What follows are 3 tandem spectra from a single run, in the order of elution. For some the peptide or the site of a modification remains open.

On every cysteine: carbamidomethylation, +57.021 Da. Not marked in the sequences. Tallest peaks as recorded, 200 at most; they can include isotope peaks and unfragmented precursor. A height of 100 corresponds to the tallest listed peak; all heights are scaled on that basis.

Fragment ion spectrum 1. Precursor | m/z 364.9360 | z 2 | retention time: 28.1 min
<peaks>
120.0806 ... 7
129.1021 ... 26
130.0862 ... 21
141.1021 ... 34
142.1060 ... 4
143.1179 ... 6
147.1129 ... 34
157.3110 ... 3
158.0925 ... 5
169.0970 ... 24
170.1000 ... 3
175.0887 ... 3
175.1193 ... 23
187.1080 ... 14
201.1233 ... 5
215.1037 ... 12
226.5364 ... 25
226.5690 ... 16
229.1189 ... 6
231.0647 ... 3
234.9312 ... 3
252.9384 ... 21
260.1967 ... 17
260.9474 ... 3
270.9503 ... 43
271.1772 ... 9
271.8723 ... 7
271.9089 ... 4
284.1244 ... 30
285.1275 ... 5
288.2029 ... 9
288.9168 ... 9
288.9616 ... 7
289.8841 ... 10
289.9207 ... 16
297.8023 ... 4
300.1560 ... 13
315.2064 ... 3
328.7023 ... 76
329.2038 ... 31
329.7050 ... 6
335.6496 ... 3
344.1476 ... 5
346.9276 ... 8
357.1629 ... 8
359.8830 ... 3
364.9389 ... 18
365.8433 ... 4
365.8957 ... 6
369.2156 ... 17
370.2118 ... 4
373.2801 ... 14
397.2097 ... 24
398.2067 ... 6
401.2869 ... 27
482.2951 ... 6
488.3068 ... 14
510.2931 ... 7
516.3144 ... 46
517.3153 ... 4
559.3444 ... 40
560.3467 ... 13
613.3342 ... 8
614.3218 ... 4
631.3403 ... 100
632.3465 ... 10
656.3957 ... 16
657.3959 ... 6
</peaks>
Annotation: none
Proposed peptides: unidentified
Measured neutral mass: 727.857 Da

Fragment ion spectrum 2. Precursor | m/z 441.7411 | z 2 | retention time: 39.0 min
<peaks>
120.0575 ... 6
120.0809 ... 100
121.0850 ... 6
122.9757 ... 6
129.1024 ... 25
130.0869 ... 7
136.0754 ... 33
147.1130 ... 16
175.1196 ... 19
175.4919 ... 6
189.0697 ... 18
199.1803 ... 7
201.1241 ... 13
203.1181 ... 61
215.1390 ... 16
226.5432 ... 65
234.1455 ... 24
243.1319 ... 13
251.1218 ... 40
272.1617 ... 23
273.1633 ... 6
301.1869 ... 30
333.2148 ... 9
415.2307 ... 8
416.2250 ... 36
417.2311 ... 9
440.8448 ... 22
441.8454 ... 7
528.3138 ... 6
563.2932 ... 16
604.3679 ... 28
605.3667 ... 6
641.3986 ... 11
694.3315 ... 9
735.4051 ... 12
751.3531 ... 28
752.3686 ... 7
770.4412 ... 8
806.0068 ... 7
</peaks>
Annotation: 147.1130 [y1] | 234.1455 [y2] | 333.2148 [y3] | 604.3679 [y6] | 735.4051 [y7] | 129.1024 [y1-H2O] | 130.0869 [y1-NH3] | 215.1390 [y4-NH3 2+] | 251.1218 [a2] | 272.1617 [int. SAL] | 120.0809 [imm F] | 121.0850 [imm F iso1] | 273.1633 [int. SAL iso1] | 605.3667 [y6 iso1]
Proposed peptides:
#1 FMSALVSK (confidence 90%)
Molecular formula: C40H67N9O11S | Monoisotopic mass: 881.4681 Da | Matched intensity: 41% | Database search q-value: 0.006 | Protein match: Aldehyde dehydrogenase domain-containing protein (FOMPIDRAFT_1168103, S8DXK2) | Measured neutral mass: 881.468 Da | Order taken from the database: S3-L5
Probably co-isolated: MGMFPSGR/2 at m/z 441.70, with 175.1196 [y1] | 189.0697 [b2] | 416.2250 [y4] | 563.2932 [y5] | 694.3315 [y6] | 751.3531 [y7]

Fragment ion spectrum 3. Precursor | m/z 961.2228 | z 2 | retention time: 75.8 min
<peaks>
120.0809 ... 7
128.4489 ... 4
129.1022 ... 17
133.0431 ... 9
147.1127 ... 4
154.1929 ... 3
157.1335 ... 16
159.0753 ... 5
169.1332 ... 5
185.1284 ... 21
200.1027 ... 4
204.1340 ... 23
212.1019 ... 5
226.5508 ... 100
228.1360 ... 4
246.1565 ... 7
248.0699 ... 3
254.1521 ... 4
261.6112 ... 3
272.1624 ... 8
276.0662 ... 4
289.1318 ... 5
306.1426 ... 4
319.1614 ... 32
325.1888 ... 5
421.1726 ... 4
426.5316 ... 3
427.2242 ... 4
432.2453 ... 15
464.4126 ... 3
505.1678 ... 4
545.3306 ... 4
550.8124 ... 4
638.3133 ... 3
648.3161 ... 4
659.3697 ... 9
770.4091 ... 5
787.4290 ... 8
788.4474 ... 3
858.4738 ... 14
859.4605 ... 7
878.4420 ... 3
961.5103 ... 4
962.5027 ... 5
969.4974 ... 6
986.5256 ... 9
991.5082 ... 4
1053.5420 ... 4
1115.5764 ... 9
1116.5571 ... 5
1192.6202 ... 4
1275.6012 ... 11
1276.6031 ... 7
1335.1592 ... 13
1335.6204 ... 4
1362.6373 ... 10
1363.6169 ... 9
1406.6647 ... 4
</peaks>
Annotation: none
Proposed peptides: no confident match
Measured neutral mass: 1920.431 Da

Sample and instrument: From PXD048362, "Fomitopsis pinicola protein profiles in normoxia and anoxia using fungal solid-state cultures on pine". The sample comes from Fomitopsis pinicola. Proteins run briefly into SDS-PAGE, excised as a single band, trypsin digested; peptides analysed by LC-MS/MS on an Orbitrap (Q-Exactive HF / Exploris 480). The peptides result from digestion with trypsin. Mass spectrometer: Orbitrap Exploris 480.